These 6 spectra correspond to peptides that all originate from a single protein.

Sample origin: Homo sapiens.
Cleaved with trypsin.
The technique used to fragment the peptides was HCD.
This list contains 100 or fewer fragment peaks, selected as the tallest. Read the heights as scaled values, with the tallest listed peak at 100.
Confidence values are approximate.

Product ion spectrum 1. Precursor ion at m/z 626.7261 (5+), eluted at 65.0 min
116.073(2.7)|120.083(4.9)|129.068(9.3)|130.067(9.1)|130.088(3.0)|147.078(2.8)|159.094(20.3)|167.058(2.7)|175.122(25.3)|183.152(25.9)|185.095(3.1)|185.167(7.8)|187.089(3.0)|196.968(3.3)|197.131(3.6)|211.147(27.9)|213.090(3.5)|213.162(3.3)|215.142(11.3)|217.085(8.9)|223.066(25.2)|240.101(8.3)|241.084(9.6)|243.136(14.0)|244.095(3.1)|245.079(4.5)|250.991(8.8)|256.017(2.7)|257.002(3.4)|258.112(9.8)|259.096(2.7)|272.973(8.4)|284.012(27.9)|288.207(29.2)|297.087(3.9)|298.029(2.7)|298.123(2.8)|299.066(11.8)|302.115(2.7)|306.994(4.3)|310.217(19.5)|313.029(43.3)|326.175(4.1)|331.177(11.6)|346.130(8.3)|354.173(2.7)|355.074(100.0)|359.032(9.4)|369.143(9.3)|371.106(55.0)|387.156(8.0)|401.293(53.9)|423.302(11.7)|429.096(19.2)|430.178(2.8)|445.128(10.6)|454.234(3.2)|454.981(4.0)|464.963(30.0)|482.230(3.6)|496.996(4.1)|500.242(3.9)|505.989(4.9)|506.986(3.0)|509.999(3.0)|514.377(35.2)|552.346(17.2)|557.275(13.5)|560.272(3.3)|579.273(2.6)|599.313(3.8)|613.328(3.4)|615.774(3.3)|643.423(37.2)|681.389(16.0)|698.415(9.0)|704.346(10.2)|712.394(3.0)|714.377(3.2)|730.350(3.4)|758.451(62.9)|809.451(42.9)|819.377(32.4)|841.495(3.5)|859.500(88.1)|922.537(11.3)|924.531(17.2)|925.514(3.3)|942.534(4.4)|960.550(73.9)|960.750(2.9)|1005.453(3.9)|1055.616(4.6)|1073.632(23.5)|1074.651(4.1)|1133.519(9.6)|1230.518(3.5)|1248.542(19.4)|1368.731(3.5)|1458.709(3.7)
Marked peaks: y(7) 859.500 | y(8) 960.550 | y(6) 758.451 | y(3) 401.293 | y(5) 643.423 | y(4) 514.377 | b(7) 819.377 | y(2) 288.207 | int PL 211.147 | int PL-CO 183.152 | y(1) 175.122 | y(9) 1073.632 | imm(W) 159.094 | int PLV 310.217 | b(10) 1248.542 | int PLVLE 552.346 | int PLVLEE 681.389 | int LE 243.136 | b(5) 557.275 | int PLVL 423.302 | b(3) 331.177 | int LT 215.142 | b(6) 704.346 | int EQ 258.112 | b(9) 1133.519 | int EE-H2O 241.084 | int EEQ-H2O 369.143 | int TD 217.085 | int EQ-H2O 240.101 | int TDE 346.130 | int EEQ 387.156 | int LV-CO 185.167 | imm(F) 120.083 | y(9)-H2O 1055.616 | int DE 245.079 | y(8)-H2O 942.534 | int DPL 326.175 | b(8) 1005.453 | int LEEQ 500.242 | int LT-H2O 197.131 | int DP 213.090 | y(7)-H2O 841.495 | b(10)-H2O++ 615.774 | int LV 213.162 | int QDPL 454.234 | int QD 244.095 | int DP-CO 185.095 | int DWQ 430.178 | a(2) 147.078 | int DW 302.115 | int EE 259.096
Leading candidate: SSRPEFDWQDPLVLEEQLTTDEILIR
Estimated probability: 99%

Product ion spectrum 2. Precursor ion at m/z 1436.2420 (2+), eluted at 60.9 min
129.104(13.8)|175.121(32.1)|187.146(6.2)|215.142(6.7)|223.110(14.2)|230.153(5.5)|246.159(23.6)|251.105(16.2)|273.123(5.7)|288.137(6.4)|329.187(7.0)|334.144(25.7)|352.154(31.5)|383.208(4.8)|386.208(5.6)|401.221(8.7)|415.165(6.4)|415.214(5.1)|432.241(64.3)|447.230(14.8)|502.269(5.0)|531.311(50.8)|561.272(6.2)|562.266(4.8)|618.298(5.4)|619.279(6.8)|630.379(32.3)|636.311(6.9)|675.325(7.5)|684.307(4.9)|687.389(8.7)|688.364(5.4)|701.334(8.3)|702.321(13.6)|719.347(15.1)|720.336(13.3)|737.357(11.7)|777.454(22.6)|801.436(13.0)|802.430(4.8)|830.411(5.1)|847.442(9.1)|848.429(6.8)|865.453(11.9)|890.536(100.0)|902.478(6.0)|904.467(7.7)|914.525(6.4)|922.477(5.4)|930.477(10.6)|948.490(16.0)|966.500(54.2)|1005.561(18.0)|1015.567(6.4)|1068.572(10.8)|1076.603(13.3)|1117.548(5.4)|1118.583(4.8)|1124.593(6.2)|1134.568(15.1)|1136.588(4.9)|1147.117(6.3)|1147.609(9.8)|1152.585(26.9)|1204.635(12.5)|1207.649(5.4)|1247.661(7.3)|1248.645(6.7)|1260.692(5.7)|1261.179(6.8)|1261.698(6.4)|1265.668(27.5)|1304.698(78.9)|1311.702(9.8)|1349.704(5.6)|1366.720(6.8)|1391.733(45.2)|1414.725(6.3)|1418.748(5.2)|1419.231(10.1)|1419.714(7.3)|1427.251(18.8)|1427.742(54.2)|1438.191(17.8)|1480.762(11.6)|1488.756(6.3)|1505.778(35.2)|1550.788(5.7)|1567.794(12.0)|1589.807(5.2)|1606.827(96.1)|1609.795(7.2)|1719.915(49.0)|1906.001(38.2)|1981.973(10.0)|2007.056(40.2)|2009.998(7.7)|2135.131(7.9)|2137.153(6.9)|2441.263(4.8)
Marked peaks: y(7) 890.536 | y(14) 1606.827 | y(11) 1304.698 | y(3) 432.241 | b(9) 966.500 | precursor-NH3++ 1427.742 | y(4) 531.311 | y(15) 1719.915 | y(12) 1391.733 | y(17) 2007.056 | y(16) 1906.001 | y(13) 1505.778 | y(5) 630.379 | y(1) 175.121 | b(3) 352.154 | b(11) 1265.668 | b(10) 1152.585 | b(3)-H2O 334.144 | y(2) 246.159 | y(6) 777.454 | precursor-H2O++ 1427.251 | y(8) 1005.561 | b(2) 251.105 | b(9)-H2O 948.490 | b(7)-H2O 719.347 | b(10)-H2O 1134.568 | b(4)-H2O 447.230 | a(2) 223.110 | y(9) 1076.603 | b(7)-NH3 720.336 | b(14) 1567.794 | b(8) 865.453 | b(7) 737.357 | b(13) 1480.762 | b(18) 1981.973 | y(20)++ isotope 1147.609 | b(8)-H2O 847.442 | int TWI 401.221 | y(18) 2135.131 | int PMADLF 675.325 | b(11)-H2O 1247.661 | int TLN 329.187 | b(6) 636.311 | b(6)-NH3 619.279 | b(12) 1366.720 | b(8)-NH3 848.429 | b(11)-NH3 1248.645 | int TL 215.142 | int TW 288.137 | y(20)++ 1147.117 | y(13)-NH3 1488.756 | a(10) 1124.593 | int TL-CO 187.146 | b(5)-H2O 561.272 | int NGT 273.123 | int TLNG 386.208 | int TK 230.153 | b(6)-H2O 618.298 | y(10) 1207.649 | y(14)-NH3 1589.807 | y(3)-NH3 415.214 | int TWIT 502.269
Leading candidate: SYTLNGTKTWITNSPMADLFVVWAR
Estimated probability: 99%

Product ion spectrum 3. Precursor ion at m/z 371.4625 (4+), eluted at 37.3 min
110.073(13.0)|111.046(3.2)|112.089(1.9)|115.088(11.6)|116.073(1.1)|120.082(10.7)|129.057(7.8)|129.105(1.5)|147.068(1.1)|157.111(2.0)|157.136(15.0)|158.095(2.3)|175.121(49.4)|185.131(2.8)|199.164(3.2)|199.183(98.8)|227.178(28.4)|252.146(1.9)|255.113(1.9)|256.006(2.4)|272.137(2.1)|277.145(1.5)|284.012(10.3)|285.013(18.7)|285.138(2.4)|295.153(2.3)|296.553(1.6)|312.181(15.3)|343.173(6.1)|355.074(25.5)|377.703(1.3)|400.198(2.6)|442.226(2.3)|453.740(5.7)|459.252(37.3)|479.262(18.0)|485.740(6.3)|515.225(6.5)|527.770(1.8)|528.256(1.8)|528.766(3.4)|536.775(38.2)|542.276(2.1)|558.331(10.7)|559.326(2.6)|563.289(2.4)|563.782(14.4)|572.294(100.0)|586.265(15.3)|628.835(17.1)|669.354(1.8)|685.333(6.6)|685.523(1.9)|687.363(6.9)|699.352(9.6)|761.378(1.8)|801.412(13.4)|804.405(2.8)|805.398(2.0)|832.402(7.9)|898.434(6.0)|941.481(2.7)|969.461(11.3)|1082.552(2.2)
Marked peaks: y(9)++ 572.294 | a(2) 199.183 | y(1) 175.121 | y(8)++ 536.775 | y(3) 459.252 | b(2) 227.178 | y(7)++ 479.262 | y(10)++ 628.835 | y(2) 312.181 | int LA-CO 157.136 | y(9)-NH3++ 563.782 | y(6) 801.412 | imm(H) 110.073 | imm(F) 120.082 | y(5) 687.363 | int N[+0.9840]RNE 515.225 | int LA 185.131 | int RNE 400.198 | int FH 285.138 | y(9)-H2O++ 563.289 | y(2)-NH3 295.153 | y(1)-NH3 158.095 | y(3)-NH3 442.226 | int N[+0.9840]R 272.137 | y(1)-H2O 157.111 | imm(R-NH3) 112.089 | y(5)-H2O 669.354 | y(8)-H2O++ 527.770 | y(8)-NH3++ 528.256
Leading candidate: ILLAN[+0.9840]RNEVFHR
Estimated probability: 95%
Other contenders: ILLANRN[+0.9840]EVFHR (prob. 5%)
Same sequence; the site is what is uncertain.

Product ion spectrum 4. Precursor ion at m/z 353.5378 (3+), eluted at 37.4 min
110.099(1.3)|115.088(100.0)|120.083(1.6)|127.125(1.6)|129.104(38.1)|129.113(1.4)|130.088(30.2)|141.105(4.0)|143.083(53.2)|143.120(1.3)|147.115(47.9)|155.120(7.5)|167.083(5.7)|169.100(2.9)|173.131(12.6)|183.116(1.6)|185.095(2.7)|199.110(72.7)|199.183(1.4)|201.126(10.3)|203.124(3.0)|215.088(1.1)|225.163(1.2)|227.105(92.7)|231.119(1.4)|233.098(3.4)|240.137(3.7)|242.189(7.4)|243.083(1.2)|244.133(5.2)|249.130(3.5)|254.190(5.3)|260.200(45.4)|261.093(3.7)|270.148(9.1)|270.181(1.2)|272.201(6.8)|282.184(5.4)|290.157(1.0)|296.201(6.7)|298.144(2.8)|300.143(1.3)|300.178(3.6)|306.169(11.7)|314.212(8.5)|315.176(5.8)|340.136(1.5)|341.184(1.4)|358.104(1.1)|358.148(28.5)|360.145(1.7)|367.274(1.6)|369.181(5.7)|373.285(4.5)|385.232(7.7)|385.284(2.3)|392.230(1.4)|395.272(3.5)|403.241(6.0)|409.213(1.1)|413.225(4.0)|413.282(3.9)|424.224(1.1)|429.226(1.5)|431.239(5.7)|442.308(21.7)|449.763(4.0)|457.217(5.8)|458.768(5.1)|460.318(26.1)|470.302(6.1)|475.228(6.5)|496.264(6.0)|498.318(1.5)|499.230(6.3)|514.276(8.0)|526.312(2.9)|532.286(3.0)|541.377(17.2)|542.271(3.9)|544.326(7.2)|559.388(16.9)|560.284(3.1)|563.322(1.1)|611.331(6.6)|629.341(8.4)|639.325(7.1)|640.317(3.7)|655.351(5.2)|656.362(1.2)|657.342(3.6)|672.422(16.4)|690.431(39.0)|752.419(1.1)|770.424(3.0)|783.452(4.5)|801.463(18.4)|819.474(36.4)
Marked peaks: a(2) 115.088 | int PE 227.105 | int PE-CO 199.110 | b(2) 143.083 | y(1) 147.115 | y(2) 260.200 | y(6) 690.431 | y(1)-H2O 129.104 | y(7) 819.474 | y(1)-NH3 130.088 | int PEM 358.148 | y(4) 460.318 | y(4)-H2O 442.308 | y(7)-H2O 801.463 | y(5)-H2O 541.377 | y(5) 559.388 | y(6)-H2O 672.422 | int SL-CO 173.131 | int SL 201.126 | int SLL 314.212 | y(2)-H2O 242.189 | int SLL-H2O 296.201 | int PEMV 457.217 | b(4) 369.181 | int MVSL 431.239 | y(8)++ 458.768 | y(3) 373.285 | int AP-CO 141.105 | y(8)-H2O++ 449.763 | int VSLL 413.282 | b(3) 240.137 | int EM 261.093 | int EM-CO 233.098 | int MV-CO 203.124 | int AP 169.100 | int APE 298.144 | int SL-H2O 183.116 | int PEM-H2O 340.136 | a(4) 341.184 | int MV 231.119 | int EM-H2O 243.083
Leading candidate: AAPEMVSLLK
Estimated probability: 99%

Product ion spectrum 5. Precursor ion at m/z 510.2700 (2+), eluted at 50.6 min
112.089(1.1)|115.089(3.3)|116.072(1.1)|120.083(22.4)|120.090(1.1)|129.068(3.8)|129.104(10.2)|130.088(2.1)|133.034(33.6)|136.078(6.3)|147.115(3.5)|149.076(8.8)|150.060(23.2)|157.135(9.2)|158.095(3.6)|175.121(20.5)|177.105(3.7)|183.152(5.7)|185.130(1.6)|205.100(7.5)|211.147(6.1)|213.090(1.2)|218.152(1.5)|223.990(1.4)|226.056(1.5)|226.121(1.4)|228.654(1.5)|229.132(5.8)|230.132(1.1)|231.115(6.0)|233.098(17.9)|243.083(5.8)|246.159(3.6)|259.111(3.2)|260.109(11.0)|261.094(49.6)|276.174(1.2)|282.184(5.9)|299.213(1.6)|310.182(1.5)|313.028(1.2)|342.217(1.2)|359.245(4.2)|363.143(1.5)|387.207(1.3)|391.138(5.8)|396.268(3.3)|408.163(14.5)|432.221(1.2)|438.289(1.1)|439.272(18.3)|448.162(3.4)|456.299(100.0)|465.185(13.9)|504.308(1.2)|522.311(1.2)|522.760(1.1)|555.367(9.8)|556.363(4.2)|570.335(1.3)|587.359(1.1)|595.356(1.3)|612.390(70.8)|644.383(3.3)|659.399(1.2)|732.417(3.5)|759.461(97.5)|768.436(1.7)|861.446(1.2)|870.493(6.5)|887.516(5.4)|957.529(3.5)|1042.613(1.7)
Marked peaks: y(4) 456.299 | y(7) 759.461 | y(6) 612.390 | b(2) 261.094 | imm(F) 120.083 | y(1) 175.121 | y(4)-NH3 439.272 | a(2) 233.098 | b(3) 408.163 | b(4) 465.185 | y(5) 555.367 | int LA-CO 157.135 | int FG 205.100 | int PL 211.147 | int PLA 282.184 | y(2)-NH3 229.132 | b(3)-NH3 391.138 | b(2)-H2O 243.083 | int PL-CO 183.152 | y(3) 359.245 | int FG-CO 177.105 | y(2) 246.159 | y(1)-NH3 158.095 | b(4)-NH3 448.162 | int LA 185.130 | y(4)++ 228.654 | y(3)-NH3 342.217 | y(4)-H2O 438.289 | imm(R-NH3) 112.089
Leading candidate: MQ[+0.9840]FGVPLAR
Estimated probability: 90%

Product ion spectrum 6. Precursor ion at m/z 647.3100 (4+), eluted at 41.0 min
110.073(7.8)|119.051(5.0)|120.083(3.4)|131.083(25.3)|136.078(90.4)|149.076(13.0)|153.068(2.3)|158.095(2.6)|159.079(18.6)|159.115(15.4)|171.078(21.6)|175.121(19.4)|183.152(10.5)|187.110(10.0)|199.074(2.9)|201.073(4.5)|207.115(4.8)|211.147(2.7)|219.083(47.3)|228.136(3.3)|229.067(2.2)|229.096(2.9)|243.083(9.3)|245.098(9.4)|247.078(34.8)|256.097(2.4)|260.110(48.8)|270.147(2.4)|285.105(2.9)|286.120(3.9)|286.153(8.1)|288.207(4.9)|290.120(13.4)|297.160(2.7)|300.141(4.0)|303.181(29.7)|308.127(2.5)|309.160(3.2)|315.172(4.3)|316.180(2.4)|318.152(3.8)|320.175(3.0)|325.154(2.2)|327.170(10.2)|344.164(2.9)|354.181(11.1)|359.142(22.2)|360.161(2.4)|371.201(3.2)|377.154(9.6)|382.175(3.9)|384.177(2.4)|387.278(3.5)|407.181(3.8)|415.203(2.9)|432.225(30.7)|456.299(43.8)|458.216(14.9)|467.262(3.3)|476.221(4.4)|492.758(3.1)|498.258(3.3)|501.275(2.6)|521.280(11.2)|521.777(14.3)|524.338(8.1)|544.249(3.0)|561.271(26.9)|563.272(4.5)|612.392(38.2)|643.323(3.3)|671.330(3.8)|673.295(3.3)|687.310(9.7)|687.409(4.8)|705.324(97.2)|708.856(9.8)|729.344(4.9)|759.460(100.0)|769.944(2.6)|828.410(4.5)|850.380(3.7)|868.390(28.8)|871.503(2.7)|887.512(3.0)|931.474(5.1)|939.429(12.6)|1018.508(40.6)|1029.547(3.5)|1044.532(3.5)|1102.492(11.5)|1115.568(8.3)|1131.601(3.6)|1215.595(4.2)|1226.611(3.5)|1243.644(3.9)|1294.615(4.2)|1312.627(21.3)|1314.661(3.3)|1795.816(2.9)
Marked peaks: y(6) 705.324 | imm(Y) 136.078 | int MS 219.083 | y(3) 432.225 | y(2) 303.181 | y(7) 868.390 | y(4) 561.271 | a(2) 131.083 | b(4)-H2O 359.142 | y(11) 1312.627 | y(1) 175.121 | b(2) 159.079 | int SV-CO 159.115 | b(5)-H2O 458.216 | b(3) 290.120 | y(8) 939.429 | y(9) 1102.492 | int PI-CO 183.152 | int SV 187.110 | y(6)-H2O 687.310 | b(4) 377.154 | y(2)-NH3 286.153 | imm(H) 110.073 | int MS-H2O 201.073 | b(5) 476.221 | int SVQ 315.172 | y(11)-H2O 1294.615 | int MSV-H2O 300.141 | int MSV 318.152 | y(7)-H2O 850.380 | int VQ 228.136 | y(6)-H2O++ 344.164 | y(3)-NH3 415.203 | int M[+15.9949]H 285.105 | int SVQ-H2O 297.160 | int PI 211.147 | y(1)-NH3 158.095 | int YGS 308.127 | int VM[+15.9949]H 384.177
Leading candidate: SAMSVQSSLVM[+15.9949]HPIYAYGSEEQR
Estimated probability: 99%

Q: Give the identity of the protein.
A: Glutaryl-CoA dehydrogenase, mitochondrial (GCDH, Q92947).

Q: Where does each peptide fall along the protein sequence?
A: SSRPEFDWQDPLVLEEQLTTDEILIR (43-68), ILLANRNEVFHR (83-94), SAMSVQSSLVMHPIYAYGSEEQR (139-161), SYTLNGTKTWITNSPMADLFVVWAR (203-227), MQFGVPLAR (320-328), AAPEMVSLLK (362-371).

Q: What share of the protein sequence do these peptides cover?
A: 24%, that is 105 of 438 residues.